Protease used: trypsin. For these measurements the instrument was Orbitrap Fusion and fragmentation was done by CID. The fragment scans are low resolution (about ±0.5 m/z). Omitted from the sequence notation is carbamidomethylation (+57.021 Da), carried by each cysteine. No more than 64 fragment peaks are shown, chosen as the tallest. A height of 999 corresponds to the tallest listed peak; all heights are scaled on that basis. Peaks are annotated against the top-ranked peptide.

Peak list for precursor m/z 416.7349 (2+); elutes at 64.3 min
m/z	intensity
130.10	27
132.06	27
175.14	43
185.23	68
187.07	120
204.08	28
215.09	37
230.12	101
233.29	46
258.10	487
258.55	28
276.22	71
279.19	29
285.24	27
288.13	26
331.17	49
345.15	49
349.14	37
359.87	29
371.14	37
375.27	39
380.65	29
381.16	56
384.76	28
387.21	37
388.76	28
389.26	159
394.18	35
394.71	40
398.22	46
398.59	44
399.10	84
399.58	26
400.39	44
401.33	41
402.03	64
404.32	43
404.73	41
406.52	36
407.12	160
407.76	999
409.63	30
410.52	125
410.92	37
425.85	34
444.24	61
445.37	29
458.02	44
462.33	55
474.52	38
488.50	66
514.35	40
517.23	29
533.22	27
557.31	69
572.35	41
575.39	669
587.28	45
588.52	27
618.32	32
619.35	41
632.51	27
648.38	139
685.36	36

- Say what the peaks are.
  175.14 is y1 +R; 276.22 is y2 +T; 389.26 is y3 +L; 575.39 is y5 +SV; 258.10 is b2 +AW; 345.15 is b3 +S; 444.24 is b4 +V; 230.12 is a2; 407.76 is precursor-H2O++

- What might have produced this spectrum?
  AWSVLTR
Probability: 0.98

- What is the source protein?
  Bicarbonate transporter-like transmembrane domain-containing protein (AB1Y20_017310, A0AB34JKX1), residues 215 to 221.

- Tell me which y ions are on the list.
  y1, y2, y3 and y5.

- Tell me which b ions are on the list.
  b2, b3 and b4.

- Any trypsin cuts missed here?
  None were missed.